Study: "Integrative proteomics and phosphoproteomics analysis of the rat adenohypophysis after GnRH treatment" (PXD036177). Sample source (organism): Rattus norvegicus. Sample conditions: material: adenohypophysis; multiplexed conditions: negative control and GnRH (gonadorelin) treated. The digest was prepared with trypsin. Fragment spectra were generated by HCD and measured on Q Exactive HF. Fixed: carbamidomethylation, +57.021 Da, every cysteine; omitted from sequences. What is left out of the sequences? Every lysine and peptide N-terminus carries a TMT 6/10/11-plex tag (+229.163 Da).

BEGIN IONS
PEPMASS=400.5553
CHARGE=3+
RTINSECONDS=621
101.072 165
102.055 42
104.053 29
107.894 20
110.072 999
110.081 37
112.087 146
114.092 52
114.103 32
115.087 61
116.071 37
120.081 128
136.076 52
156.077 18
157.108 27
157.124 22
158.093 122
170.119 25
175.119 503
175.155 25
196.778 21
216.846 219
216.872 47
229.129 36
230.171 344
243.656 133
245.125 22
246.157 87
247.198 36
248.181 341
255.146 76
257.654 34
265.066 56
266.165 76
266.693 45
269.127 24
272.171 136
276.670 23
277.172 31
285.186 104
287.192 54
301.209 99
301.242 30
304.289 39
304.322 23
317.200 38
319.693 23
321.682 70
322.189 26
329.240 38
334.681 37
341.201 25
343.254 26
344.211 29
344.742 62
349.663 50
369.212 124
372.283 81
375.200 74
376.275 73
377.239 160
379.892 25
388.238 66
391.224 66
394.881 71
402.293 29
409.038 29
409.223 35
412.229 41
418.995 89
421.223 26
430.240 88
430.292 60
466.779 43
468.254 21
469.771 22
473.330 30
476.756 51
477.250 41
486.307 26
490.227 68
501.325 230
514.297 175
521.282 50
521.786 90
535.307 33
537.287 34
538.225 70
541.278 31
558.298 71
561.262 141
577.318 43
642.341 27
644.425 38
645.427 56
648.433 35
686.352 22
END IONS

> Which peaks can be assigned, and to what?
175.12 (y1+), 272.17 (y2+), 430.24 (y4+), 558.30 (y5+), 686.35 (y6+), 377.24 (b1+), 514.30 (b2+), 257.65 (b2++), 321.68 (b3++), 157.11 (y1-H2O+), 158.09 (y1-NH3+), 255.15 (y2-NH3+), 412.23 (y4-H2O+), 541.28 (y5-NH3+), 334.68 (y6-H2O++), 486.31 (a2+), 394.88 (parent-NH3+++), 101.07 (Imm-Q), 110.07 (Imm-H), 112.09 (Imm-R-NH3), 120.08 (Imm-F), 230.17 (intact tag)

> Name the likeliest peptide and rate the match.
FHQQGTPR
Estimated probability: 0.99
Not ruled out: none

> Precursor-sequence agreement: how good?
The deviation from the calculated m/z of 400.5543 is +2.6 ppm.

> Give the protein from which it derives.
Lamin-B1 (Lmnb1, P70615), residues 571 to 578 (not unique: other genes encoding it, 1).

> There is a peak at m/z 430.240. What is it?
The ion at m/z 430.240 is y4+, corresponding to the last 4 residues (GTPR), charge 1+.